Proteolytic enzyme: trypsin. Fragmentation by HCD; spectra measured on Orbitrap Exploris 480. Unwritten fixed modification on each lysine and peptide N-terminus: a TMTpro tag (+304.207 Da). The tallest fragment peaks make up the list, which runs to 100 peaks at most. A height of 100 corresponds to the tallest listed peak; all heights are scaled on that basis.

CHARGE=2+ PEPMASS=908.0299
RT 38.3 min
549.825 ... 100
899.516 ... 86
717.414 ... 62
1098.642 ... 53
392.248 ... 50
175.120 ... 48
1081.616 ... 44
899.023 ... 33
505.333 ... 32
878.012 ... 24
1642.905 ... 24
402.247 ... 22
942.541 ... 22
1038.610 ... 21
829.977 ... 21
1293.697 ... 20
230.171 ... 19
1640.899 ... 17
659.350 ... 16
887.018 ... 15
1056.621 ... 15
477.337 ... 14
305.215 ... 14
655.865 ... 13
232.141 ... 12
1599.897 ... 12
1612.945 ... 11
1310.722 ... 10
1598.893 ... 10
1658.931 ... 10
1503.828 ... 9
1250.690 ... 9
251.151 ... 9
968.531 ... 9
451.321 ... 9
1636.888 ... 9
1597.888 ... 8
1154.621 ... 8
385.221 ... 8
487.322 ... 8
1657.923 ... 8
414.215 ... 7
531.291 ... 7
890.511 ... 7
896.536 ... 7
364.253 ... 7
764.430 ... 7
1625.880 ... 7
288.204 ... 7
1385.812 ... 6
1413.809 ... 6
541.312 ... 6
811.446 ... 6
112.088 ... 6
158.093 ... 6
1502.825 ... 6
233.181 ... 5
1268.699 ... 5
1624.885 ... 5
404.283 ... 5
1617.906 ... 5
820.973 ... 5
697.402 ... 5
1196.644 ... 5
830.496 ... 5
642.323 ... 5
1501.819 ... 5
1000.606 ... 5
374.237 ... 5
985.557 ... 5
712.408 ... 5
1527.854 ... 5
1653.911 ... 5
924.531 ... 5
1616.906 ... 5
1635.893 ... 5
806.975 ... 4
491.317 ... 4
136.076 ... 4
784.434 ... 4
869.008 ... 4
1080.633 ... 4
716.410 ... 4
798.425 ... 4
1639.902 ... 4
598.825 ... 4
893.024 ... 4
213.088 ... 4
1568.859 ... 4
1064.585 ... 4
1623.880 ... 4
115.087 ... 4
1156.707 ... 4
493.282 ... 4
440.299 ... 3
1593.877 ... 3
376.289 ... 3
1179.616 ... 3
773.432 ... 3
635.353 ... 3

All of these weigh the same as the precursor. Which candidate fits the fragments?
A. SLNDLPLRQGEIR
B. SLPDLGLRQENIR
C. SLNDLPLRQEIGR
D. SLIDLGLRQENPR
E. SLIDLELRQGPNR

Pick B, SLPDLGLRQENIR.

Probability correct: 99%
Fragment annotation: y1 +R at 175.120; y2 +I at 288.204; y3 +N at 402.247; y4 +E at 531.291; y5 +Q at 659.350; y8 +GLR at 985.557; y8²⁺ at 493.282; y9 +L at 1098.642; y9²⁺ at 549.825; y11 +PD at 1310.722; y11²⁺ at 655.865; y12²⁺ +L at 712.408; b1 +S at 392.248; b2 +L at 505.333; b4 +PD at 717.414; b5 +L at 830.496; b7 +GL at 1000.606; b8 +R at 1156.707; b10 +QE at 1413.809; b11 +N at 1527.854; b11²⁺ at 764.430; b12²⁺ +I at 820.973; y1-NH3 at 158.093; y3-NH3 at 385.221; y5-NH3 at 642.323; y6-NH3 at 798.425; y8-NH3 at 968.531; y9-H2O at 1080.633; y9-NH3 at 1081.616; y9-NH3²⁺ at 541.312; y10-NH3 at 1196.644; y10-NH3²⁺ at 598.825; y11-NH3 at 1293.697; b2-H2O at 487.322; a1 at 364.253; a2 at 477.337; a10 at 1385.812; parent-H2O²⁺ at 899.023; parent-NH3²⁺ at 899.516; internal PD at 213.088; internal LGLR at 440.299; immonium R-NH3 at 112.088; intact tag at 305.215